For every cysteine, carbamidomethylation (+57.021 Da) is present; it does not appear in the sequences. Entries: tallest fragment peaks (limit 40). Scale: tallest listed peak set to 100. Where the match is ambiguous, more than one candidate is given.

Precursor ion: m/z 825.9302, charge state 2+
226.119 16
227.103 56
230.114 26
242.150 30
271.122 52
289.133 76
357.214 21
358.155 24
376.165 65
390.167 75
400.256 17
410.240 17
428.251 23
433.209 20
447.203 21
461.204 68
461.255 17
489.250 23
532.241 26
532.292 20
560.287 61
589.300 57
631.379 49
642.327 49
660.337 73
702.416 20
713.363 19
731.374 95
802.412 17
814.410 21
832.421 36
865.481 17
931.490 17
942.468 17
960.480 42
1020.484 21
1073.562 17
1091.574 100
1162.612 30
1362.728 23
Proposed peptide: CKSLAPEYAKAATQL 0.99
Molecular formula: C72H119N19O23S
Calculated mass: 1649.8447 Da
Bonds covered: 7 of 14
From protein: Protein disulfide-isomerase 2 (pdi-2, Q17770)
Residues: 55-69
Organism: Caenorhabditis elegans
Cleavage: one end was not made by the enzyme
Order taken from the database: C1-K2, P6-E7, K10-L15
Peaks accounted for:
242.15  y2-18
271.12  b2-18
289.13  b2
358.16  b3-18
376.17  b3
390.17  PEY internal
400.26  KSLA internal
461.20  APEY internal
461.26  a4
489.25  b4
532.29  a5
560.29  b5
589.30  PEYAK internal
631.38  y6
660.34  PEYAKA internal
702.42  y7
865.48  y8
1020.48  b9
1073.56  y10-18
1091.57  y10
1162.61  y11
1362.73  y13

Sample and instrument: Derived from Caenorhabditis elegans. The sample: strain: syp-4::ha(ie29); gfp::cosa-1(meIs8); genotype: HA-tagged SYP-4, GFP-tagged COSA-1; material: meiotic nuclei from germline; time: young adult (48 hours after L1); medium: peptone-enriched nematode growth medium with E. coli OP50; treatment: bait: anti-HA antibody (SYP-4::HA); extract: anti-HA immunoprecipitation, in-gel digestion. Proteolysis was carried out with chymotrypsin.